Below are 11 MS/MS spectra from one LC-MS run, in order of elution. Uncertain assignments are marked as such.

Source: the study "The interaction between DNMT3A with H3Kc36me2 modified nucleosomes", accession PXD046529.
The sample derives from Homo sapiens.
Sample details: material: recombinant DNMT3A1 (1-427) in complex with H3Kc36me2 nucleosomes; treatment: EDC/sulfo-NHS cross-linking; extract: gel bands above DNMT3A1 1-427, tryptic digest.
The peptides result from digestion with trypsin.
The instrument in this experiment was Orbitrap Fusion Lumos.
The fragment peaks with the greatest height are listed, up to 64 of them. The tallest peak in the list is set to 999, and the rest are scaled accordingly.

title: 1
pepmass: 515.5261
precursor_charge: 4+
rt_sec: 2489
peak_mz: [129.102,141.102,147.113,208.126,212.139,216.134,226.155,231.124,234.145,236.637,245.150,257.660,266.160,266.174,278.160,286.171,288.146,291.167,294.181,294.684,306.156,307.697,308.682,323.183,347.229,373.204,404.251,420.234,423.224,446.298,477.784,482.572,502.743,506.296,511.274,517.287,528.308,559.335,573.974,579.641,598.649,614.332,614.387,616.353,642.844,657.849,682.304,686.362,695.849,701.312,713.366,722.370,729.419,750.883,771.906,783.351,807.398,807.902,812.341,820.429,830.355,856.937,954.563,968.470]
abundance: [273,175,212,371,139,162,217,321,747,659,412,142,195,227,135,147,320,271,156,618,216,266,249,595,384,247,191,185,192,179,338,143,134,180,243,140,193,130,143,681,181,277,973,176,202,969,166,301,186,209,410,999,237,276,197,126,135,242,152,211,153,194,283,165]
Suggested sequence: K(+57.02)HPPVESGDTPKDPAVISK (35%); else KH(+57.02)PPVESGDTPKDPAVISK (25%); else (+57.02)-KHPPVESGDTPKDPAVISK (10%)
The doubt is over which residue is modified.
Ions assigned (first sequence): y1-H2O = 129.102, y1 = 147.113, y2-H2O = 216.134, PK internal = 226.155, y2 = 234.145, PPV internal = 294.181, b2-NH3 = 306.156, y6++ = 307.697, b5++ = 308.682, b2 = 323.183, y3 = 347.229, b6++ = 373.204, b3 = 420.234, PPVE internal = 423.224, y4 = 446.298, y9++ = 477.784, b13+++ = 482.572, b9++ = 502.743, p-NH3++++ = 511.274, b4 = 517.287, y10++ = 528.308, y17+++ = 579.641, y12++ = 614.332, y6 = 614.387, b5 = 616.353, y13++ = 657.849, y14-H2O++ = 713.366, y14++ = 722.370, y7 = 729.419, y15++ = 771.906, b15++ = 807.398, b15++ M+1 = 807.902, y16++ = 820.429, b16++ = 856.937, y9 = 954.563

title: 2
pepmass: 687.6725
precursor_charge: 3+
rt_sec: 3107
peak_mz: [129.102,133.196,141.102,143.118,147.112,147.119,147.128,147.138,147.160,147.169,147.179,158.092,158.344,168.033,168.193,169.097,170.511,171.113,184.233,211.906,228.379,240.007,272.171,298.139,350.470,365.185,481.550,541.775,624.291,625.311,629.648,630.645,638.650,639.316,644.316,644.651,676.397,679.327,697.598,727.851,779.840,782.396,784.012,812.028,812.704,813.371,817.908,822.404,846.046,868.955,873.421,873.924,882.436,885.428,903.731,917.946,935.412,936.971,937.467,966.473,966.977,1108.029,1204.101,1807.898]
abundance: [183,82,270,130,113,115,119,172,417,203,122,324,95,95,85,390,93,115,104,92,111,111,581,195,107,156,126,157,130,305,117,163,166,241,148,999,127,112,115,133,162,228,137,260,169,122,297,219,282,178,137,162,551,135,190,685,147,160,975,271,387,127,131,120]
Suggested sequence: GAPAEAGKEQK(+42.01)ETNIESMK picked at isotope +1 (50%); else GAPAEAGK(+42.01)EQKETNIESMK picked at isotope +1 (45%)
The doubt is over which residue is modified.
Taxon: Homo sapiens
Ions assigned (first sequence): y1-H2O = 129.102, immonium K(ac) = 143.118, y1 = 147.112, PAE internal = 298.139, y3 = 365.185, y10++ = 625.311, y17+++ = 644.651, y13++ = 782.396, y14++ = 817.908, y7 = 822.404, y15-H2O++ = 873.421, y15-NH3++ = 873.924, y15++ = 882.436, y16++ = 917.946, y17++ = 966.473, y17++ M+1 = 966.977

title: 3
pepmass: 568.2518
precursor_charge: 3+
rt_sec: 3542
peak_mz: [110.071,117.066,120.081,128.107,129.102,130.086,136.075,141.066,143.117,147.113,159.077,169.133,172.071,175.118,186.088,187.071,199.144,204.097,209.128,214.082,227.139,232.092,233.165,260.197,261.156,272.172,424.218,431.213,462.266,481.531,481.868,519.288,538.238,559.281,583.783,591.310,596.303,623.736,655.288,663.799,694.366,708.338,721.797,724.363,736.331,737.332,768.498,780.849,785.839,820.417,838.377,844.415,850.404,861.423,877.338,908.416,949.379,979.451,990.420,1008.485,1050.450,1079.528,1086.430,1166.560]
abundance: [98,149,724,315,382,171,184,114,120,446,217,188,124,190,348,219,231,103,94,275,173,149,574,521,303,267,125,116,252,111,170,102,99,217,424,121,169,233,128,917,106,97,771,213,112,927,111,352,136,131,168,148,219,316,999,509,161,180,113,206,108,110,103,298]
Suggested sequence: LFPVC(+57.02)HDSDE(-18.01)SDTAK (5%); else LFPVC(+57.02)HDSD(-18.01)ESDTAK (5%); else LFPVC(+57.02)HD(-18.01)SDESDTAK (5%); else LFPVC(+57.02)HDSDESD(-18.01)TAK (5%)
The doubt is over which residue is modified.
Ions assigned (first sequence): immonium H = 110.071, immonium F = 120.081, y1-H2O = 129.102, y1-NH3 = 130.086, y1 = 147.113, a2 = 233.165, b2 = 261.156, y13+++ = 481.531, y13+++ M+1 = 481.868, y11++ = 623.736, y13++ = 721.797, y9 = 949.379, y10 = 1086.430

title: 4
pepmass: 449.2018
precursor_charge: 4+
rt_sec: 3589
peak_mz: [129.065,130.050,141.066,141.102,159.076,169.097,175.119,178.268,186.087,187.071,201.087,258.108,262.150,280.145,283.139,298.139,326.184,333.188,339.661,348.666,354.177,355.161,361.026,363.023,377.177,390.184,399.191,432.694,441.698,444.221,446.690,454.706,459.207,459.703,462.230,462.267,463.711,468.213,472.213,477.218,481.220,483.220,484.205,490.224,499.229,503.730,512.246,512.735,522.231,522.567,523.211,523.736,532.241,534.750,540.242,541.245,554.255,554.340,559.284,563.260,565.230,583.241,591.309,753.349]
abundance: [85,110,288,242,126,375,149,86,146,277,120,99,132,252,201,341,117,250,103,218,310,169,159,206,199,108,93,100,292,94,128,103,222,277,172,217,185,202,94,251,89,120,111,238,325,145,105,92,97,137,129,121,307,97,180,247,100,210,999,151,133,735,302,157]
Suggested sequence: no confident match

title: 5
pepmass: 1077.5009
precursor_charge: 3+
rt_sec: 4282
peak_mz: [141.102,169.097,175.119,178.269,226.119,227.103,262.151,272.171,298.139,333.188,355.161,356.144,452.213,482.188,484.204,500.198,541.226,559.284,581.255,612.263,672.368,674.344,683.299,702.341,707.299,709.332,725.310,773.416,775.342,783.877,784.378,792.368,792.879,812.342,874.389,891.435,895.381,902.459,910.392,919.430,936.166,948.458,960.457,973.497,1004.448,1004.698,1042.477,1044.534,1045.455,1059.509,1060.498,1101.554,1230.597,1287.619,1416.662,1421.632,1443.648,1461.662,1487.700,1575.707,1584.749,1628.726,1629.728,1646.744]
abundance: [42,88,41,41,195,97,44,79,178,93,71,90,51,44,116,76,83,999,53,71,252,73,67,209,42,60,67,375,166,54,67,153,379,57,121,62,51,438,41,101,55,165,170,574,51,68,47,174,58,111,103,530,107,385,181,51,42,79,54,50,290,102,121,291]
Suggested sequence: SEPQPEE(-18.01)GSPAGGQKGGAPAEGEGAAETLPEASR (20%); else SEPQPE(-18.01)EGSPAGGQKGGAPAEGEGAAETLPEASR (20%); else SE(-18.01)PQPEEGSPAGGQKGGAPAEGEGAAETLPEASR (15%); else SEPQPEEGS(-18.01)PAGGQKGGAPAEGEGAAETLPEASR (15%)
The doubt is over which residue is modified.
Ions assigned (first sequence): PA-CO internal = 141.102, PA internal = 169.097, y1 = 175.119, PQ internal = 226.119, EP internal = 227.103, y2 = 262.151, PAE internal = 298.139, y3 = 333.188, EPQ internal = 355.161, EPQP internal = 452.213, PEE(-18.01)GS internal = 482.188, PAEGE internal = 484.204, PAEGEG internal = 541.226, y5 = 559.284, y6 = 672.368, y7 = 773.416, y16-H2O++ = 783.877, y16-H2O++ M+1 = 784.378, y16++ = 792.879, y8 = 902.459, y9 = 973.497, y10 = 1044.534, y11 = 1101.554, y12 = 1230.597, y13 = 1287.619, y14 = 1416.662, b15-H2O = 1443.648, b15 = 1461.662, y15 = 1487.700, b17 = 1575.707, y16 = 1584.749, b18-H2O = 1628.726, b18-NH3 = 1629.728, b18 = 1646.744

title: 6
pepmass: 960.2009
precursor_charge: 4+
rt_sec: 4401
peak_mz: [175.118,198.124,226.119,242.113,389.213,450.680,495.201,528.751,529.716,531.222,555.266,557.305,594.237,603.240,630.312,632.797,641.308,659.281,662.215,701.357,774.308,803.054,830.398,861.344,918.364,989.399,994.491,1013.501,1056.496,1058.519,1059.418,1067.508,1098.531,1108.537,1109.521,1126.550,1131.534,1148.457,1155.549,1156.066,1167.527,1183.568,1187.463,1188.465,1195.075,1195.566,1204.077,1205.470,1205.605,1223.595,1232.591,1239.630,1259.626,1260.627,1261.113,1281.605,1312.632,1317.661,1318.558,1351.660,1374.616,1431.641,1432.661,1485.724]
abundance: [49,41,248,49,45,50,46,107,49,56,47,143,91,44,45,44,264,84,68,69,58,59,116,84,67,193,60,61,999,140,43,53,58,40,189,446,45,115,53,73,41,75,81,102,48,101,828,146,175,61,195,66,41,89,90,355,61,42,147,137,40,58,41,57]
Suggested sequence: (+57.02)-SPSMAQDSGASELLPNGDLEKRSEPQPEEGSPAGGQK (65%)
Ions assigned: PQ-CO internal = 198.124, PQ internal = 226.119, b2 = 242.113, y4 = 389.213, y11++ = 528.751, b5 = 531.222, y6 = 557.305, y13-NH3++ = 632.797, y13++ = 641.308, b6 = 659.281, y8 = 701.357, b7 = 774.308, y23+++ = 803.054, y9 = 830.398, b8 = 861.344, b9 = 918.364, b10 = 989.399, y11 = 1056.496, y21++ = 1098.531, y22++ = 1155.549, y12-NH3 = 1167.527, b12-H2O = 1187.463, b12-H2O M+1 = 1188.465, y23-H2O++ = 1195.075, y23-NH3++ = 1195.566, y23++ = 1204.077, b12 = 1205.470, y24++ = 1260.627, y13 = 1281.605, b13 = 1318.558, b14 = 1431.641

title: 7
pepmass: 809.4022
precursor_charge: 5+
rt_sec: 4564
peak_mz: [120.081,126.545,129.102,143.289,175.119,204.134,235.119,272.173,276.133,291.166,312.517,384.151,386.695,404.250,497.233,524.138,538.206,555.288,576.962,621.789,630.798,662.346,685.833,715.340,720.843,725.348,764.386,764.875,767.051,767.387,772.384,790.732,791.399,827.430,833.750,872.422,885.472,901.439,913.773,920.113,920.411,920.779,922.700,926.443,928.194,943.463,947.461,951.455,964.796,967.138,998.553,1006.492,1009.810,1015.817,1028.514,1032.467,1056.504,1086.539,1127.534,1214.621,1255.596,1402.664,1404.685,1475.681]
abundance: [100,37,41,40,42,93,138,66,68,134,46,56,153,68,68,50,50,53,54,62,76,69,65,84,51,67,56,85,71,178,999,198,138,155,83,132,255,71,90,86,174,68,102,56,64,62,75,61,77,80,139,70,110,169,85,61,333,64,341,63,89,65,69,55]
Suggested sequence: HPPVESGDTPKDPAVISK(+42.05)SPSMAQDSGASELLPNGDLEK (30%)
Ions assigned: y1-H2O = 129.102, b2 = 235.119, PNGD internal = 384.151, y7++ = 386.695, PNGDL internal = 497.233, y10-H2O++ = 555.288, b12-H2O++ = 621.789, b12++ = 630.798, b19+++ = 662.346, b15++ = 764.386, b22+++ = 767.387, y7 = 772.384, b24+++ = 833.750, y17++ = 872.422, y8 = 885.472, b27+++ = 920.113, b9 = 920.411, y9 = 998.553, b30+++ = 1015.817, b11-H2O = 1127.534, y11 = 1214.621

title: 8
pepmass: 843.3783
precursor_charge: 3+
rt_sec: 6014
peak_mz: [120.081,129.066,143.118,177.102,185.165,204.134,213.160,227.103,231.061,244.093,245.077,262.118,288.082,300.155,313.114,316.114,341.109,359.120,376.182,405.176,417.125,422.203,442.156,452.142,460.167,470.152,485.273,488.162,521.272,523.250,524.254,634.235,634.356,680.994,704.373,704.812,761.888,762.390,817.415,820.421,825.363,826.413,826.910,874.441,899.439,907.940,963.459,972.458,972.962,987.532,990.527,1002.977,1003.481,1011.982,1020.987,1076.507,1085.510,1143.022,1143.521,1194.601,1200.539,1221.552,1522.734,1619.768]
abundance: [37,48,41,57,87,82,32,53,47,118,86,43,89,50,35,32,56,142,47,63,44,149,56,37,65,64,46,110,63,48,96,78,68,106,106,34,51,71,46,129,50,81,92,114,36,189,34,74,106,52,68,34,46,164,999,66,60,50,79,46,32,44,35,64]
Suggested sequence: AGDDEPEYEDGRGFGIGELVW(+31.99)GK (90%)
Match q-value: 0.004
Taxon: Homo sapiens
Ions assigned: immonium F = 120.081, b2 = 129.066, LV-CO internal = 185.165, y2 = 204.134, LV internal = 213.160, EP internal = 227.103, DD internal = 231.061, b3 = 244.093, DE internal = 245.077, GFG internal = 262.118, GDD internal = 288.082, IGE internal = 300.155, b4-H2O = 341.109, b4 = 359.120, y3-NH3 = 405.176, GDDE internal = 417.125, y3 = 422.203, a5 = 460.167, b5-H2O = 470.152, b5 = 488.162, y4 = 521.272, PEYED internal = 634.235, y5 = 634.356, y13++ = 704.373, y14++ = 761.888, y14++ M+1 = 762.390, y7 = 820.421, y15++ = 826.413, y15++ M+1 = 826.910, y16++ = 907.940, y17-H2O++ = 963.459, y17++ = 972.458, y17++ M+1 = 972.962, y9 = 990.527, y18-H2O++ = 1011.982, y18++ = 1020.987, y19-H2O++ = 1076.507, y19++ = 1085.510, y20++ = 1143.022, y20++ M+1 = 1143.521, y21++ = 1200.539

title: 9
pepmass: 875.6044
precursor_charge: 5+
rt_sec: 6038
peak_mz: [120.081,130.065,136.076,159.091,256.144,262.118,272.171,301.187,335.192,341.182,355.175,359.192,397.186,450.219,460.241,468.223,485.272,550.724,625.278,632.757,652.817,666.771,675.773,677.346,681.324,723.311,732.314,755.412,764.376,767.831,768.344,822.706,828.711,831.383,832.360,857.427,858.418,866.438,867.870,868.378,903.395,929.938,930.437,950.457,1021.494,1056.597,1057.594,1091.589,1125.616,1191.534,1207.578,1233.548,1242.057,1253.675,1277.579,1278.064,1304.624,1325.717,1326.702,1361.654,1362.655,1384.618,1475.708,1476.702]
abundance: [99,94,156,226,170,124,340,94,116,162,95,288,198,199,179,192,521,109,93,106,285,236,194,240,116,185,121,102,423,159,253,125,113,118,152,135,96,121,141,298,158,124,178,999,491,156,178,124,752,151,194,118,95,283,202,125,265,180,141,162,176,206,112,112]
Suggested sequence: NK(+58.01)HM(+15.99)NADTDYSIAEAAFNKGETAMTINGPWAWSNIDTSK (30%)
Ions assigned: immonium F = 120.081, immonium Y = 136.076, immonium W = 159.091, FN internal = 262.118, y3 = 335.192, PWA internal = 355.175, y4 = 450.219, b10++ = 632.757, y11++ = 652.817, y6 = 677.346, y12++ = 681.324, y7 = 764.376, b15++ = 868.378, y8 = 950.457, y9 = 1021.494, b21++ = 1191.534, y10 = 1207.578, b22-NH3++ = 1233.548, b22++ = 1242.057, b23++ = 1277.579, y11 = 1304.624, y12 = 1361.654, y12 M+1 = 1362.655, b25-H2O++ = 1384.618, y13 = 1475.708, y13 M+1 = 1476.702

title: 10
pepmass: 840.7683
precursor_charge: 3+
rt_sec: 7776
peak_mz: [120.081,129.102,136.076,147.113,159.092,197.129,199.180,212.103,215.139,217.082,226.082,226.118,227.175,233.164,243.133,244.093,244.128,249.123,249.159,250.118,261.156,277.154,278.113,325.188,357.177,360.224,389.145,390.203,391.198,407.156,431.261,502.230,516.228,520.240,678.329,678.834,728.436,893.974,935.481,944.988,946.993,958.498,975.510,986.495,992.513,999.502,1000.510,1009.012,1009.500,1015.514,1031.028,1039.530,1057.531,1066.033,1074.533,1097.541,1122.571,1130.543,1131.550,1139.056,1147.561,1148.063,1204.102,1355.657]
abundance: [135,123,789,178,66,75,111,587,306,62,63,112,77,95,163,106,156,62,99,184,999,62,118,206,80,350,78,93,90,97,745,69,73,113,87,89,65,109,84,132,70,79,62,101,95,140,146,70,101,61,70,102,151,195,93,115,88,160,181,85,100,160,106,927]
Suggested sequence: ELAKEFLENYLLTDEGLE(-18.01)AVNK (10%); else ELAKEFLENYLLTDE(-18.01)GLEAVNK (10%); else ELAKEFLENYLLTD(-18.01)EGLEAVNK (10%); else ELAKEFLENYLLT(-18.01)DEGLEAVNK (5%)
The doubt is over which residue is modified.
Ions assigned (first sequence): immonium F = 120.081, y1-H2O = 129.102, immonium Y = 136.076, y1 = 147.113, a2 = 215.139, b2 = 243.133, y2-NH3 = 244.128, y2 = 261.156, b5-H2O++ = 277.154, LEN internal = 357.177, y3 = 360.224, ENY-H2O internal = 389.145, EFL internal = 390.203, NYL internal = 391.198, ENY internal = 407.156, y4 = 431.261, LENY internal = 520.240, b9 = 1074.533

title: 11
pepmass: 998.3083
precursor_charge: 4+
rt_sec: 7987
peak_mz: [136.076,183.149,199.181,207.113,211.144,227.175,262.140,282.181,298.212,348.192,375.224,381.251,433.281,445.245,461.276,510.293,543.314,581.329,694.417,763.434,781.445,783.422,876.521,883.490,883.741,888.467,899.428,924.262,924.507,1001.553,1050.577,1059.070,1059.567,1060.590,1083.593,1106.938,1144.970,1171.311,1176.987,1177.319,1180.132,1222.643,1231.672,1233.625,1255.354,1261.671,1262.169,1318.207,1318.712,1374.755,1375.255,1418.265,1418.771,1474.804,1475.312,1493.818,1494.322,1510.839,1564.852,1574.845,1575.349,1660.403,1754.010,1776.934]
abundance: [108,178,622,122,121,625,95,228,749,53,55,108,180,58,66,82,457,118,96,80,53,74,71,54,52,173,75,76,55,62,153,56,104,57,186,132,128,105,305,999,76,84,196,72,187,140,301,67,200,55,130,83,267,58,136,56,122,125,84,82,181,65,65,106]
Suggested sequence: LIAYPIAVEALSLIYNKDLLPNPPK(+42.05)TWEEIPALDK (75%)
Ions assigned: immonium Y = 136.076, PI-CO internal = 183.149, a2 = 199.181, PI internal = 211.144, b2 = 227.175, y2 = 262.140, PIA internal = 282.181, b3 = 298.212, IAY internal = 348.192, y3 = 375.224, PIAV internal = 381.251, a4 = 433.281, IAYP internal = 445.245, b4 = 461.276, PIAVE internal = 510.293, y5 = 543.314, PIAVEA internal = 581.329, y13++ = 783.422, y27+++ = 1050.577, y18++ = 1059.567, y28+++ = 1083.593, y30+++ = 1144.970, y31+++ = 1177.319, y32+++ = 1231.672, y33+++ = 1255.354, y21++ = 1262.169, y22++ = 1318.712, y23++ = 1375.255, y24++ = 1418.771, y25++ = 1475.312, y26++ = 1510.839, y27++ = 1575.349, y29++ = 1660.403, y15 = 1776.934